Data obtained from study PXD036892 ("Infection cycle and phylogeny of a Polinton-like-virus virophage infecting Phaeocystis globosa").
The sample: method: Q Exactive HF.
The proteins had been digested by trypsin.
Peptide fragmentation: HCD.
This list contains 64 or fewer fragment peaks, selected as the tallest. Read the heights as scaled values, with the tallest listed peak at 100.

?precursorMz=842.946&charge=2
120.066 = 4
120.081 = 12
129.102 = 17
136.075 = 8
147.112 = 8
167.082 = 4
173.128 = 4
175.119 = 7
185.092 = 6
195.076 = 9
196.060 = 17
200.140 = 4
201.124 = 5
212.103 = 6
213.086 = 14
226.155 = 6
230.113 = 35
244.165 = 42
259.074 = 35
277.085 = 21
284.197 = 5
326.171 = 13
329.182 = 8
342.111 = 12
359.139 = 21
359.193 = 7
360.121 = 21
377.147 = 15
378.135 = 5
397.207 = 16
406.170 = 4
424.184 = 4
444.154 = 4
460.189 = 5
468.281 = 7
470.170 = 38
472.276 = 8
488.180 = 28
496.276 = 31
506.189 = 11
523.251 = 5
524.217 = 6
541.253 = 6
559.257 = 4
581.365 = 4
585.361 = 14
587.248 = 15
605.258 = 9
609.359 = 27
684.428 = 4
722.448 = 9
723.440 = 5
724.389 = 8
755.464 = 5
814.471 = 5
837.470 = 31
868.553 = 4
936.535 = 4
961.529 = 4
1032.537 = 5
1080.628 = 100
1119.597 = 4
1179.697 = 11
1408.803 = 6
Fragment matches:
m/z 129.102: y1-H2O
m/z 147.112: y1
m/z 212.103: internal TQ-H2O
m/z 213.086: b2-CH4SO
m/z 226.155: y2-H2O
m/z 230.113: internal TQ
m/z 244.165: y2
m/z 259.074: b2-H2O
m/z 277.085: b2
m/z 284.197: internal IAV
m/z 326.171: internal PDI
m/z 329.182: internal TQV
m/z 359.139: internal M(ox)TQ-H2O
m/z 359.193: y3
m/z 360.121: b3-H2O
m/z 377.147: internal M(ox)TQ
m/z 378.135: b3
m/z 397.207: internal PDIA
m/z 472.276: y4
m/z 488.180: b4-H2O
m/z 496.276: internal PDIAV
m/z 506.189: b4
m/z 585.361: y5
m/z 587.248: b5-H2O
m/z 605.258: b5
m/z 609.359: internal PDIAVI
m/z 684.428: y6
m/z 755.464: y7
m/z 868.553: y8
m/z 1080.628: y10
m/z 1179.697: y11
m/z 1408.803: y13
Peptide matches: {"EM(ox)TQVPDIAVIIDPK": "99%"}
Mods: oxidation on M2
Formula: C74H125N17O25S
Theoretical neutral mass: 1683.8753 Da
Share of listed intensity explained: 69%
Cleavages seen: 12 of 14
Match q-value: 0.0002
Protein match: Small ribosomal subunit protein uS2c (rps2, A0A891ZN66)
Location: 153-167
Measured neutral mass: 1683.877 Da